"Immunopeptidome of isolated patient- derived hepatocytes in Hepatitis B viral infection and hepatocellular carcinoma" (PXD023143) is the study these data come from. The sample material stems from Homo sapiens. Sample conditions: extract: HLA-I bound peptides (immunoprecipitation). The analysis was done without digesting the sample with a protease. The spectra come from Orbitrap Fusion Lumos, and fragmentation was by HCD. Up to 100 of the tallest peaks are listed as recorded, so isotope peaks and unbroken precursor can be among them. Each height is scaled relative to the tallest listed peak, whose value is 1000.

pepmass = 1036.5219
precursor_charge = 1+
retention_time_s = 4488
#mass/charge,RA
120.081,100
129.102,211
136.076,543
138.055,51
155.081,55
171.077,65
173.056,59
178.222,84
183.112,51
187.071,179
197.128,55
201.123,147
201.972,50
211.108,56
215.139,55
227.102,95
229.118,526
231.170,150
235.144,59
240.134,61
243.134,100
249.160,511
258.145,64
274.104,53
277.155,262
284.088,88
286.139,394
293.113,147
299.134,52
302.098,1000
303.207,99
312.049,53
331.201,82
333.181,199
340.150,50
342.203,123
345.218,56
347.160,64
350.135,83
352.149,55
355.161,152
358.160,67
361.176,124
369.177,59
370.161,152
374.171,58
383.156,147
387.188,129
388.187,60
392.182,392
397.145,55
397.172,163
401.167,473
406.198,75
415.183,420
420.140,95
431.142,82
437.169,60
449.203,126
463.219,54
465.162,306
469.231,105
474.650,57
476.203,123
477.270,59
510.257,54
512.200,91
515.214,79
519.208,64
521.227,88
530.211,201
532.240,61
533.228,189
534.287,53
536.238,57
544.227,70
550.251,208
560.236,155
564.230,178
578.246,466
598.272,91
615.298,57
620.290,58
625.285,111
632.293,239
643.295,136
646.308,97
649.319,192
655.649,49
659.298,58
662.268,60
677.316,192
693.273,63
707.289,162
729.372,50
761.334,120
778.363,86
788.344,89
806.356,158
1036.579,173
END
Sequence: YLDGEVELV - near certain
Calculated mass: 1035.5124 Da
Bonds covered: 6 of 8
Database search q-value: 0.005
Source protein: Synaptic vesicle membrane protein VAT-1 homolog (VAT1, Q99536)
Residues: 330-338
Observed mass: 1035.515 Da
Stretches of unproven order: Y1-L2, L8-V9
Explained peaks: 136.076 is Imm-Y, 231.170 is y2, 249.160 is a2, 277.155 is b2, 284.088 is internal DGE-H2O, 286.139 is internal LDG, 302.098 is internal DGE, 340.150 is internal EVE-H2O, 342.203 is y3-H2O, 358.160 is internal EVE, 392.182 is b3, 401.167 is internal DGEV, 415.183 is internal LDGE, 449.203 is b4, 550.251 is a5, 560.236 is b5-H2O, 578.246 is b5, 649.319 is a6, 659.298 is b6-H2O, 677.316 is b6, 778.363 is a7, 788.344 is b7-H2O, 806.356 is b7